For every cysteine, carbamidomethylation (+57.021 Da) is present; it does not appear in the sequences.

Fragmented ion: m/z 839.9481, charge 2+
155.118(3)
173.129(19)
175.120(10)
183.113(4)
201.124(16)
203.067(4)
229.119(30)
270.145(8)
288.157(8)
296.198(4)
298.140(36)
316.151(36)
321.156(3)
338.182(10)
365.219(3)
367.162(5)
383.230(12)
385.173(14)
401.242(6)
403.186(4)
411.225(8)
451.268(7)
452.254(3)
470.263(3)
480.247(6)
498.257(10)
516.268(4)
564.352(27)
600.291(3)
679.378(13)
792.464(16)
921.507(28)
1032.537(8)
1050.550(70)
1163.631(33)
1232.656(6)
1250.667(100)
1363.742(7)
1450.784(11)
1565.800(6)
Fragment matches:
175.12	y1
201.12	a2
203.07	internal DS
229.12	b2
288.16	a3
298.14	b3-H2O
316.15	b3
321.16	y2-NH3
338.18	y2
401.24	internal SISI
403.19	internal DSIS
411.23	b4-H2O
451.27	y3
452.25	y7-H2O^2
498.26	b5-H2O
516.27	b5
564.35	y4
679.38	y5
792.46	y6
921.51	y7
1032.54	y8-H2O
1050.55	y8
1163.63	y9
1232.66	y10-H2O
1250.67	y10
1363.74	y11
1450.78	y12
1565.80	y13
Potential peptides: {"IDSISIEELDLLYR": "99%"}
Modifications: none | Chemical formula: C75H123N17O26 | Monoisotopic mass: 1677.8825 Da | Backbone bonds with an ion: 13 of 13 | Organism: Gibberella zeae | Measured neutral mass: 1677.882 Da | Stretches of unproven order: none

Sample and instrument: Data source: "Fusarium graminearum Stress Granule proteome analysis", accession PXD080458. The sample derives from Fusarium graminearum. Recorded for this sample: extract: stress granule-enriched fraction. Protein cleavage by trypsin. The instrument was Q Exactive.